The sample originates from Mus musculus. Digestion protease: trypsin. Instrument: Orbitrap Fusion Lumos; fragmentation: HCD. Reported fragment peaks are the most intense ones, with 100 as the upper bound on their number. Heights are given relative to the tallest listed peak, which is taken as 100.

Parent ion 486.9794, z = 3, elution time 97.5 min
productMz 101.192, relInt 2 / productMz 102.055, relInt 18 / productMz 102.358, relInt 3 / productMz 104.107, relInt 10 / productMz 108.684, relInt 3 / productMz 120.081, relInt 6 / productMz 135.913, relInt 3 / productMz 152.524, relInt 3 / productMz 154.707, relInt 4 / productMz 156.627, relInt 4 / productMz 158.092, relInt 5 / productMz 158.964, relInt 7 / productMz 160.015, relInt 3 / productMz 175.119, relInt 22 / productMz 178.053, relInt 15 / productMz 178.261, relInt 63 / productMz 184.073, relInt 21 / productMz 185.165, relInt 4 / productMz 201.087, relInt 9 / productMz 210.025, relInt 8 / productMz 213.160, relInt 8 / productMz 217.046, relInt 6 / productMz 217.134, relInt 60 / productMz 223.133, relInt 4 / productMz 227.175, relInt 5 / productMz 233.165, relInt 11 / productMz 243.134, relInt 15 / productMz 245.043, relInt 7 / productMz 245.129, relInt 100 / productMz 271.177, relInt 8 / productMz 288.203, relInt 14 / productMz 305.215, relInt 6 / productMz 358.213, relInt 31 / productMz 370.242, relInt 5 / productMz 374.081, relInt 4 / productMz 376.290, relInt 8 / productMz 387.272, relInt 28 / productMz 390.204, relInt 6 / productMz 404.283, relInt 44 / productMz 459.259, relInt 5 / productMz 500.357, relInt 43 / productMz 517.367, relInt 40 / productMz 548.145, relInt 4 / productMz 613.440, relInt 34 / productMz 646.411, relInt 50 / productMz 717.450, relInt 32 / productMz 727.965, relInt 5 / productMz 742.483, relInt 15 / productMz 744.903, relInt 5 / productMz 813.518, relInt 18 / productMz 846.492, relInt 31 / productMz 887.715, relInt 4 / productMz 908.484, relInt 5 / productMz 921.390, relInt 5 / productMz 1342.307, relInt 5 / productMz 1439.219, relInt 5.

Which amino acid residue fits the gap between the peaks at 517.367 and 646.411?
The spacing of 129.044 matches glutamate (E), whose residue mass is 129.043.

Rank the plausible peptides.
* [TMTpro]-VLEAELLVLR - near certain, 99%

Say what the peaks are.
b_3 646.411; b_1 404.283; y_4 500.357; b_2 517.367; y_5 613.440; b_4 717.450; b_5 846.492; y_3 387.272; y_1 175.119; imm. E 102.055; y_7 813.518; y_6 742.483; int(LE) 243.134; y_2 288.203; int(EA) 201.087; a_1 376.290; y_2-NH3 271.177; int(LV) 213.160; whole tag 305.215; y_1-NH3 158.092; y_3-NH3 370.242; int(LL) 227.175; int(LV-CO) 185.165

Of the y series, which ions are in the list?
y1, y2, y3, y4, y5, y6 and y7.

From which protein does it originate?
Neurofilament light polypeptide (Nefl, P08551), residues 117 to 126.

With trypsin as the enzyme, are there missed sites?
No site was missed.

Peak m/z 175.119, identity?
Ion y_1 is the peak at m/z 175.119: the last residue (R), charge 1+.